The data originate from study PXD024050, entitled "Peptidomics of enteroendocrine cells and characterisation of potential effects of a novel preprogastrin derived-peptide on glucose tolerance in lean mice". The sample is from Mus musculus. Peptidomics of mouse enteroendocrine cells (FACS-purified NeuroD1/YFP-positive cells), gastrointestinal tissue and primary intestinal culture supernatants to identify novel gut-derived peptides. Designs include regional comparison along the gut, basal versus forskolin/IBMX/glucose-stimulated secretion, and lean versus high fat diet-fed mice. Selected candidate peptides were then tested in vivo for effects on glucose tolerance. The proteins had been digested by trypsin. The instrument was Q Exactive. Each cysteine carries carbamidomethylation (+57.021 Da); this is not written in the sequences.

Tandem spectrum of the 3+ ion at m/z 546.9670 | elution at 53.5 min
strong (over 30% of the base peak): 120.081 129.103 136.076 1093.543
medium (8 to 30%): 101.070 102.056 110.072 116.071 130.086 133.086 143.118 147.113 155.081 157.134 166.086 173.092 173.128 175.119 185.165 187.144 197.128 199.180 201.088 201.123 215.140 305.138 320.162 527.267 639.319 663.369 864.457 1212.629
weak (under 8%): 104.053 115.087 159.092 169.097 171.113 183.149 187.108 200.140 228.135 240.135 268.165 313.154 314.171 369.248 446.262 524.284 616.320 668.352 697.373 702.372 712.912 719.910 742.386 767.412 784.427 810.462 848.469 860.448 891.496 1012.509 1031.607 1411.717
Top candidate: AEIITVSDGRGVKFF
Probability correct: 0.99
Precursor mass error: +0.9 ppm; Bond coverage: 8 of 14; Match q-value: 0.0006; Neutral mass: 1637.879 Da; Residues the ladder does not order: T5-V6, S7-D8, G9-K13
Annotated peaks: 166.086 [y1], 313.154 [y2], 810.462 [y7], 1012.509 [y9], 1212.629 [y11], 663.369 [y12^2], 719.910 [y13^2], 784.427 [y14^2], 201.088 [b2], 314.171 [b3], 173.092 [a2], 102.056 [imm E], 120.081 [imm F]